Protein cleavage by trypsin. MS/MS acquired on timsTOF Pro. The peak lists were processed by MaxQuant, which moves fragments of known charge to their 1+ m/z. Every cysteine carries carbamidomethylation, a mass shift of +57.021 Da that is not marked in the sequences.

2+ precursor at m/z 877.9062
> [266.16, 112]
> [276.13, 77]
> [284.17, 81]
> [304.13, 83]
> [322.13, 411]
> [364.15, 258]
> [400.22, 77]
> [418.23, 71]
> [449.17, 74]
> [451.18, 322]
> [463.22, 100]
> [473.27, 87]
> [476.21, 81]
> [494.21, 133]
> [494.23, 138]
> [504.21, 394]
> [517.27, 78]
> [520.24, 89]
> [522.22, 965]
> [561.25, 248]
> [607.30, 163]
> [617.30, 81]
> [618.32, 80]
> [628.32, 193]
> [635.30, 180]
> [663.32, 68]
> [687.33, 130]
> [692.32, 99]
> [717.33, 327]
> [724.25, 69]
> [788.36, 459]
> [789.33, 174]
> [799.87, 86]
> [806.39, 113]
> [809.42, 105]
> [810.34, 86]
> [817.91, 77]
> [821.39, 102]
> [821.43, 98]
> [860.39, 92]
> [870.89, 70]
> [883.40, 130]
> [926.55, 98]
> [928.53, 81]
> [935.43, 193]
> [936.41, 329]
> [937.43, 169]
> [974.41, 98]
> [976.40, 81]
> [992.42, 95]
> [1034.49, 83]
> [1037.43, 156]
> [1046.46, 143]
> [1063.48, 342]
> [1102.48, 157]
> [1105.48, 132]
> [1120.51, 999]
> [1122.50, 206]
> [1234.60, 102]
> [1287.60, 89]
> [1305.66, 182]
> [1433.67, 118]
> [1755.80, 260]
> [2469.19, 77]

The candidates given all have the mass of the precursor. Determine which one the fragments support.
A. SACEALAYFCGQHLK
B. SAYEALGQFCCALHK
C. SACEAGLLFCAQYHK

The answer is B.

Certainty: 99%
Fragment assignments: 276.13 [QF internal] | 284.17 [y2] | 304.13 [b3-18] | 322.13 [b3] | 364.15 [AYE internal] | 451.18 [b4] | 494.23 [a5] | 504.21 [b5-18] | 522.22 [b5] | 617.30 [y10^2+] | 628.32 [y5] | 635.30 [b6] | 692.32 [b7] | 717.33 [y12^2+] | 788.36 [y6] | 935.43 [y7] | 1046.46 [y8-17] | 1063.48 [y8] | 1120.51 [y9] | 1287.60 [y11-17] | 1433.67 [y12]